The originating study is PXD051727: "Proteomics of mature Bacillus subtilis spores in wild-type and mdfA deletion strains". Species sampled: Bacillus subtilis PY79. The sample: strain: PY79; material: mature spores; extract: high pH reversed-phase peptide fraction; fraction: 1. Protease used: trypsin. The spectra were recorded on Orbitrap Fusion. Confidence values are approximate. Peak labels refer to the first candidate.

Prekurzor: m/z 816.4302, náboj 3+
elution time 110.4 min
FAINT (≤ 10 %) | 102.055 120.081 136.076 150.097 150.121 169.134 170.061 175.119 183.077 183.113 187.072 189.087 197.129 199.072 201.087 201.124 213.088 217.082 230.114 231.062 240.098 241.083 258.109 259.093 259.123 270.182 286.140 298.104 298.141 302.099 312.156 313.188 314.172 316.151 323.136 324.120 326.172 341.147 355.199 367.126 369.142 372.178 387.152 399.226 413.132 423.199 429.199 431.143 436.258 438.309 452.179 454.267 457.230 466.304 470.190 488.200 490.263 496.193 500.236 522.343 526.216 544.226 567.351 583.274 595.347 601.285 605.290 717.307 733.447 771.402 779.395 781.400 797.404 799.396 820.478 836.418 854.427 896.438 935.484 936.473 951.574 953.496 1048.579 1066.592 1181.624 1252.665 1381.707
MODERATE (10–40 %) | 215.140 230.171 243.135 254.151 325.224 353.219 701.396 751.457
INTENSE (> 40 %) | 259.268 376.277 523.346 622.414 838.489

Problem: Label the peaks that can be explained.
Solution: immonium E = 102.055 | immonium F = 120.081 | PV-CO internal = 169.134 | EA-H2O internal = 183.077 | LS-H2O internal = 183.113 | AD internal = 187.072 | SE-CO internal = 189.087 | PV internal = 197.129 | SE-H2O internal = 199.072 | EA internal = 201.087 | LS internal = 201.124 | a2+ = 215.140 | SE internal = 217.082 | QT internal = 230.114 | whole tag = 230.171 | DD internal = 231.062 | EQ-H2O internal = 240.098 | EE-H2O internal = 241.083 | b2+ = 243.135 | PVG internal = 254.151 | EQ internal = 258.109 | EE internal = 259.093 | GVL internal = 270.182 | DLS-H2O internal = 298.141 | ADD internal = 302.099 | LEA internal = 314.172 | DLS internal = 316.151 | PVGV internal = 353.219 | TPVG internal = 355.199 | EEQ-H2O internal = 369.142 | b3+ = 372.178 | y1+ = 376.277 | EEQ internal = 387.152 | GVLE internal = 399.226 | LEAD internal = 429.199 | EADD internal = 431.143 | PVGVL internal = 466.304 | EEQT internal = 488.200 | b4+ = 500.236 | y2+ = 523.346 | b5-H2O+ = 583.274 | PVGVLE internal = 595.347 | b5+ = 601.285 | y3+ = 622.414 | y4-H2O+ = 733.447 | y4+ = 751.457 | b7-H2O+ = 779.395 | b7+ = 797.404 | y5-H2O+ = 820.478 | b8-H2O+ = 836.418 | y5+ = 838.489 | b8+ = 854.427 | b9-H2O+ = 935.484 | b9-NH3+ = 936.473 | y6+ = 951.574 | b9+ = 953.496 | b10-H2O+ = 1048.579 | y8+ = 1181.624 | y9+ = 1252.665

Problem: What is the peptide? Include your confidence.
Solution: IEEQTPVGVLEADDLSEVFK[TMT6plex] [firm, 99%]

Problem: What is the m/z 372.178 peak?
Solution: Peak at m/z 372.178, assigned b3+: the first 3 residues (IEE), charge 1+.

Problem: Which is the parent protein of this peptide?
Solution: Spore coat protein B (cotB, P07789), residues 154 to 173.